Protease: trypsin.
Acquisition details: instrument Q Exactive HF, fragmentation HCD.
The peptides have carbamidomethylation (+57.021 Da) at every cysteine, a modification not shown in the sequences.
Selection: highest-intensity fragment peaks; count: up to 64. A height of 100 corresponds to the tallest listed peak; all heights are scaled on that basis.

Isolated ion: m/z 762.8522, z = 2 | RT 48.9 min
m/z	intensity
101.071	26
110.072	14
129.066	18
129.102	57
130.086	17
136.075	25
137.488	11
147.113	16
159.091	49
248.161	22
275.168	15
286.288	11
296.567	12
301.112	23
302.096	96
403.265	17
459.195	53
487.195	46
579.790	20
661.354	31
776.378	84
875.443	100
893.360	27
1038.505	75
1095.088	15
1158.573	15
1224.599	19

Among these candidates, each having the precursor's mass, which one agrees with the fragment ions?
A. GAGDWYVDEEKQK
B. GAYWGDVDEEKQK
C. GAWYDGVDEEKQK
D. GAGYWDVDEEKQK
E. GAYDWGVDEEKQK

Option A: GAGDWYVDEEKQK. b and y ions with a match: 11 for A, 7 for B, 7 for C, 7 for D and 7 for E.

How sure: 0.99
Labelled peaks: 147.11: y1+, 275.17: y2+, 403.27: y3+, 661.35: y5+, 776.38: y6+, 875.44: y7+, 1038.51: y8+, 1224.60: y9+, 129.07: b2+, 301.11: b4+, 487.20: b5+, 129.10: y1-H2O+, 130.09: y1-NH3+, 101.07: a2+, 459.20: a5+, 136.08: imm(Y), 159.09: imm(W)